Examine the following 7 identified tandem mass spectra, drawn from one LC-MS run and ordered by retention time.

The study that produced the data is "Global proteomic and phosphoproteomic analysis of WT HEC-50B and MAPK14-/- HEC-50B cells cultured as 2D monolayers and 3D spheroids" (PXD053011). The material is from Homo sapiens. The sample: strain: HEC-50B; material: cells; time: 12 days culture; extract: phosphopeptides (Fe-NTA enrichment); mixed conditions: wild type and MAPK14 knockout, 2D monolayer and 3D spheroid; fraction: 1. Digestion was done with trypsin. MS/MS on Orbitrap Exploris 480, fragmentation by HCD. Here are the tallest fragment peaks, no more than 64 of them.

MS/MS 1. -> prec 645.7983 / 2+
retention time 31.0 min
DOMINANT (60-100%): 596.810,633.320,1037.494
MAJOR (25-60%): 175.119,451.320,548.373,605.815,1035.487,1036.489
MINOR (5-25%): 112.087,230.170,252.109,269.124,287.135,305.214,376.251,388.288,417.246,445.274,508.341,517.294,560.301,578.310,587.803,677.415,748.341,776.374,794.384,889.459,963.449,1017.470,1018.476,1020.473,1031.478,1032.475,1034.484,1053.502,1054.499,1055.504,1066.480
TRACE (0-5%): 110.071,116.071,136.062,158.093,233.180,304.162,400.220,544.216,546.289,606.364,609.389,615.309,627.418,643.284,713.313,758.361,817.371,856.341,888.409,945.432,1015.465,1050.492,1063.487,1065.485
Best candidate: [TMTpro]-AS[Phospho]DSELER
Probability correct: 99%
Chemical formula: C43[13C]7H85N12[15N]2O23P; Backbone bonds with an ion: 7 of 7
Fragment ions:
- precursor-H3PO4(2+), 596.810
- y5, 633.320
- y1, 175.119
- b5-H3PO4, 776.374
- y3, 417.246
- b3-H3PO4, 560.301
- cleaved tag, 305.214
- y6, 748.341
- b1, 376.251
- b6-H3PO4, 889.459
- b2-H3PO4, 445.274
- Imm-R-NH3, 112.087
- y2-NH3, 287.135
- y7-H3PO4, 817.371
- y4, 546.289
- y5-H2O, 615.309
- y3-NH3, 400.220
- y1-NH3, 158.093
- y2, 304.162
- b5-H2O, 856.341

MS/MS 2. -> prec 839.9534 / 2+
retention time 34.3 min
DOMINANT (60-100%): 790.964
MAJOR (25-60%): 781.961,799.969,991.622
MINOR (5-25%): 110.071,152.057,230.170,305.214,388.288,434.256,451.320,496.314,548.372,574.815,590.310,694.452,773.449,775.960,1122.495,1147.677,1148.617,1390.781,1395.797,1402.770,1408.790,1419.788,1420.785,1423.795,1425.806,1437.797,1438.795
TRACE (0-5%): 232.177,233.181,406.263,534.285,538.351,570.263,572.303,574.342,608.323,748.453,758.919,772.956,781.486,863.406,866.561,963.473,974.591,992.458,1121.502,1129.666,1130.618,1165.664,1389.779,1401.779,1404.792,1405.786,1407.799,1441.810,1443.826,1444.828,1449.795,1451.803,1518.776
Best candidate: [TMTpro]-ESS[Phospho]PLSSRK[TMTpro]
Probability correct: 90%
Lower-ranked matches: [TMTpro]-ES[Phospho]SPLSSRK[TMTpro] (5%)
Too few site-determining ions to place the modification firmly.
Chemical formula: C56[13C]14H122N15[15N]4O25P; Backbone bonds with an ion: 5 of 8
Fragment ions (best match):
- precursor-H3PO4(2+), 790.964
- y6, 991.622
- b3-H3PO4, 590.310
- y1, 451.320
- cleaved tag, 305.214
- b1, 434.256
- y8-H3PO4, 1147.677
- y3, 694.452
- y6(2+), 496.314
- y4, 781.486
- y8-H3PO4(2+), 574.342
- b8-H3PO4, 1130.618
- y6-NH3, 974.591
- a1, 406.263

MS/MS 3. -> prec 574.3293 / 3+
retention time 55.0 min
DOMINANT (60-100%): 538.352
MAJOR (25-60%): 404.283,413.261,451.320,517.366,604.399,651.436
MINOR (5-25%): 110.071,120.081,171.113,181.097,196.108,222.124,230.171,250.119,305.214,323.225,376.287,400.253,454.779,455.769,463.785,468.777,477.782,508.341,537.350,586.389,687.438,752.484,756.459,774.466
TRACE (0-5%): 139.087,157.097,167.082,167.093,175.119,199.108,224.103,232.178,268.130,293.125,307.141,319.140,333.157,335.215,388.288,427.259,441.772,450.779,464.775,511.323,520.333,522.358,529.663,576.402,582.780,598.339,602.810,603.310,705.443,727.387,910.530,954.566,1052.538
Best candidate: [TMTpro]-VLSTS[Phospho]PTISK[TMTpro]
Probability correct: 98%
Chemical formula: C61[13C]14H132N13[15N]4O25P; Backbone bonds with an ion: 8 of 9
Fragment ions:
- y2, 538.352
- b2, 517.366
- b3, 604.399
- b1, 404.283
- y1, 451.320
- y3, 651.436
- b5-H3PO4, 774.466
- y4, 752.484
- b4-H2O, 687.438
- cleaved tag, 305.214
- a1, 376.287
- int PT-H2O, 181.097
- b3-H2O, 586.389
- int PT-CO, 171.113
- int PT, 199.108
- a3, 576.402
- b7-H2O, 1052.538
- y8(2+) isotope, 603.310
- y8(2+), 602.810
- b4, 705.443

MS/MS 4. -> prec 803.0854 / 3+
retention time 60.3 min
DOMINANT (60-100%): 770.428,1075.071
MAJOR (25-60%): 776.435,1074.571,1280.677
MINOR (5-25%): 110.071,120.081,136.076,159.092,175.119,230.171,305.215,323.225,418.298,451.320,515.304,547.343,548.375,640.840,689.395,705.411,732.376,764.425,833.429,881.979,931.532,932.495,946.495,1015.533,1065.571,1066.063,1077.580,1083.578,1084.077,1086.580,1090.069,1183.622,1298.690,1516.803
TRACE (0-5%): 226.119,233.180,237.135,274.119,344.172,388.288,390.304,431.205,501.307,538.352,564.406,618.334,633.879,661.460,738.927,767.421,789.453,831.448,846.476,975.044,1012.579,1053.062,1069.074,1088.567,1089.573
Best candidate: [TMTpro]-LETGAPRPPAT[Phospho]VTNAVSWR
Probability correct: 99%
Chemical formula: C97[13C]7H169N28[15N]2O33P; Backbone bonds with an ion: 9 of 18
Fragment ions:
- precursor-H3PO4(3+), 770.428
- y12-H3PO4, 1280.677
- b15-H3PO4(2+), 881.979
- b7(2+), 515.304
- y1, 175.119
- b11-H3PO4(2+), 689.395
- y8, 932.495
- cleaved tag, 305.215
- b1, 418.298
- y12-H3PO4(2+), 640.840
- y18-H3PO4(2+), 946.495
- y10-H3PO4, 1086.580
- y7, 833.429
- b4, 705.411
- b2, 547.343
- Imm-W, 159.092
- b16-H3PO4(2+), 931.532
- y9-H3PO4, 1015.533
- y11-H3PO4, 1183.622
- y6, 732.376
- a1, 390.304
- y16-H3PO4(2+), 831.448
- b7-NH3, 1012.579
- y2-NH3, 344.172
- y3-NH3, 431.205
- y14-H3PO4(2+), 767.421
- y5, 618.334
- b14-H3PO4(2+), 846.476
- int SW, 274.119
- b17-H3PO4(2+), 975.044
- int GAP, 226.119
- b13-H3PO4(2+), 789.453
- b12-H3PO4(2+), 738.927

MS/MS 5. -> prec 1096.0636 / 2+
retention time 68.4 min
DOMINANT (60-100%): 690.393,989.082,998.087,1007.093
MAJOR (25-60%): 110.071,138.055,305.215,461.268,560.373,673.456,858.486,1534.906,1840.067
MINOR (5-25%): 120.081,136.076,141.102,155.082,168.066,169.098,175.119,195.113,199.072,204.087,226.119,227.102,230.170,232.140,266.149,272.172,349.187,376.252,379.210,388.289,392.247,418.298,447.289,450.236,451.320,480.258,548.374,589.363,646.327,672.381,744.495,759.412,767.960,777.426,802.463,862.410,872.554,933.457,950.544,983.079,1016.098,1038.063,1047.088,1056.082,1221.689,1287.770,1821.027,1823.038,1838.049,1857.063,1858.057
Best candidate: [TMTpro]-SS[Phospho]PFK[TMTpro]VS[Phospho]PLTFGR
Probability correct: 99%
Chemical formula: C82[13C]14H155N19[15N]4O30P2; Backbone bonds with an ion: 6 of 12
Fragment ions:
- y6, 690.393
- b2-H3PO4, 461.268
- y11-H3PO4, 1534.906
- cleaved tag, 305.215
- y8-H3PO4, 858.486
- y7-H3PO4, 759.412
- y1, 175.119
- y11-H3PO4(2+), 767.960
- y3, 379.210
- y4, 480.258
- b1, 392.247
- y2, 232.140
- Imm-F, 120.081
- y6-H2O, 672.381

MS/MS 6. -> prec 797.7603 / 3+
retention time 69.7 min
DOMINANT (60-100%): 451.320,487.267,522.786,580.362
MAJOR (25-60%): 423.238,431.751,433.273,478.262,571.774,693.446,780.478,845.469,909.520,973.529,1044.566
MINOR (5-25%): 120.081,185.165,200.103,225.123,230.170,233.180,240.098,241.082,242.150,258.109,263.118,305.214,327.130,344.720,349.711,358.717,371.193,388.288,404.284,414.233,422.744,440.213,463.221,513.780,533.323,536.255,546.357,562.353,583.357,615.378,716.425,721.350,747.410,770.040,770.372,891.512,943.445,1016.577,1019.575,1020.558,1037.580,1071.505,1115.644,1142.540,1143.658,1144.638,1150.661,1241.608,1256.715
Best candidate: [TMTpro]-QLS[Phospho]TEQAVLQESLEK[TMTpro]
Probability correct: 95%
Lower-ranked matches: [TMTpro]-QLST[Phospho]EQAVLQESLEK[TMTpro] (5%)
Too few site-determining ions to place the modification firmly.
Chemical formula: C88[13C]14H174N21[15N]4O37P; Backbone bonds with an ion: 12 of 14
Fragment ions (best match):
- y2, 580.362
- y1, 451.320
- y4, 780.478
- b7-H3PO4, 1044.566
- b5-H3PO4, 845.469
- y3, 693.446
- y5, 909.520
- b1, 433.273
- b6-H3PO4, 973.529
- int LQ, 242.150
- b5, 943.445
- b2, 546.357
- b4-H3PO4, 716.425
- b7, 1142.540
- int EQ, 258.109
- b3-H3PO4, 615.378
- y2-H2O, 562.353
- cleaved tag, 305.214
- b8, 1241.608
- b6, 1071.505
- y6, 1037.580
- y7, 1150.661
- y6-NH3, 1020.558
- b9-H3PO4, 1256.715
- int EQ-H2O, 240.098
- int QA, 200.103
- int LQE, 371.193
- y5-H2O, 891.512
- y6-H2O, 1019.575

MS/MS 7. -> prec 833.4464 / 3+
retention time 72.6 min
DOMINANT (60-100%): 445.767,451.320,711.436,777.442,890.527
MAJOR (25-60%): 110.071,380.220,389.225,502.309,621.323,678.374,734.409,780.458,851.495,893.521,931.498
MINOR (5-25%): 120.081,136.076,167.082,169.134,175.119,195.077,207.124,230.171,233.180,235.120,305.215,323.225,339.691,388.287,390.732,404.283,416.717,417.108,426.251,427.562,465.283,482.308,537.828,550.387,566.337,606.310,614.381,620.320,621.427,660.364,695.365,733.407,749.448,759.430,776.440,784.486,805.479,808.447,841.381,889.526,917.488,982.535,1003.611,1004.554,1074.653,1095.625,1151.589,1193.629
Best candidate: [TMTpro]-GASGTVLLAGSSLMAS[Phospho]PYK[TMTpro]
Probability correct: 99%
Chemical formula: C95[13C]14H183N22[15N]4O35PS; Backbone bonds with an ion: 8 of 18
Fragment ions:
- b6, 777.442
- b7, 890.527
- y3, 711.436
- y1, 451.320
- y5-H3PO4, 851.495
- b5, 678.374
- y4-H3PO4, 780.458
- y2, 614.381
- b8, 1003.611
- b5-H2O, 660.364
- cleaved tag, 305.215
- Imm-Y, 136.076
- y6-H3PO4, 982.535
- b9, 1074.653
- y4-H3PO4(2+), 390.732
- b6-H2O, 759.430
- y5-H3PO4(2+), 426.251
- a6, 749.448
- y7-H3PO4, 1095.625